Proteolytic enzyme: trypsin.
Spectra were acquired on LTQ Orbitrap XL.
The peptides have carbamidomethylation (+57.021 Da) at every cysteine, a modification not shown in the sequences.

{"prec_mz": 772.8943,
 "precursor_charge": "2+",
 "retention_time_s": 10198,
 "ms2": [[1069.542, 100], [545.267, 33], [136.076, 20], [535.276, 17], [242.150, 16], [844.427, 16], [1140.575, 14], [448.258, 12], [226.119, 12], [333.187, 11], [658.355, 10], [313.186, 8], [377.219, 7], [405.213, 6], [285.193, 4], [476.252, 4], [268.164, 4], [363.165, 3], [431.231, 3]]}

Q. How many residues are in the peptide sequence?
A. Residues: 14.

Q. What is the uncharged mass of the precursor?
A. M = (m/z − 1.00728) × 2 = 1543.774 Da.

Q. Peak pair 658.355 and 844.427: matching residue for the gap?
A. The spacing comes out at 186.072. That corresponds to tryptophan (W), residue mass 186.079.

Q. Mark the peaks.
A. y3 333.187, y5 545.267, y6 658.355, y7 844.427, y9 1069.542, y9^2 535.276, y10 1140.575, b3 242.150, b4 405.213, b5 476.252, a4 377.219, a5 448.258, internal-PQ 226.119, imm Y 136.076

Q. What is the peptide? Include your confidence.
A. AGLYAPQWLPDSAR
Certainty: 0.99
Also possible: n/a

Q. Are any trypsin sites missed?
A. No missed cleavages.

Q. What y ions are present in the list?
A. y3, y5, y6, y7, y9 and y10.

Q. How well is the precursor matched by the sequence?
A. Calculation gives m/z 772.8964, hence an error of -2.8 ppm.